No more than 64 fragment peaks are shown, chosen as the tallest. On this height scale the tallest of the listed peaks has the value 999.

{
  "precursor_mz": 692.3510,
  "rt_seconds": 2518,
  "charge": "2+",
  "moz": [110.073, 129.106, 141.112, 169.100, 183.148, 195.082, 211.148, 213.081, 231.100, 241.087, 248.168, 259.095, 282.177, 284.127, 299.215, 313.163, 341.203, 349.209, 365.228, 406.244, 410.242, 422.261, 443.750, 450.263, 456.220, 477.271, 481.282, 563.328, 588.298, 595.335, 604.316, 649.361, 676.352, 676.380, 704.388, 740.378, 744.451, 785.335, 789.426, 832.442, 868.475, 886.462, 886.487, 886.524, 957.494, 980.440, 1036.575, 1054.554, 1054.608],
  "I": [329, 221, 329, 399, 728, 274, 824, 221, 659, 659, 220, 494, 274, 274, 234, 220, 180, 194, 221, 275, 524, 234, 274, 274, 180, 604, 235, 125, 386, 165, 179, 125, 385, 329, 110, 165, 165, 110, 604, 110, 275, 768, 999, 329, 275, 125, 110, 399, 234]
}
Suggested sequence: EEAPAPLAQAGTTK
Certainty: high
Mods: none
Chemical formula: C59H98N16O22
Backbone bonds with an ion: 6 of 13
Source protein: Energy transducer TonB (HGK51_06410, A0ABD7CEI9)
Position in protein: 37-50
Taxon: Helicobacter pylori
Residues the ladder does not order: P4-A5, P6-L7, A8-Q9, A10-G11, T12-K14
Annotation: {"886.487": "y9+", "231.100": "a2+", "241.087": "b2-H2O+", "477.271": "y5+", "410.242": "int(PLAQ)", "259.095": "b2+", "588.298": "y6-NH3+", "676.352": "y7+", "868.475": "y9-H2O+", "443.750": "y9++", "481.282": "int(PLAQA)", "1054.608": "y11+", "349.209": "y3+", "563.328": "y12++", "1036.575": "y11-H2O+"}

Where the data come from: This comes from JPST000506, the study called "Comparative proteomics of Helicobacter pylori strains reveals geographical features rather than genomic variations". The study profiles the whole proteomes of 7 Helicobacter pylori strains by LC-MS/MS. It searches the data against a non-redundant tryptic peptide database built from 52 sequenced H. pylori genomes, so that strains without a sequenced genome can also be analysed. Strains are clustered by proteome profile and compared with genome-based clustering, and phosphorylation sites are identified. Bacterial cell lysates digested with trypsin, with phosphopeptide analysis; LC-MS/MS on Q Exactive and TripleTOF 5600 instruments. Conditions of this sample: organism: Helicobacter pylori. Digestion protease: trypsin.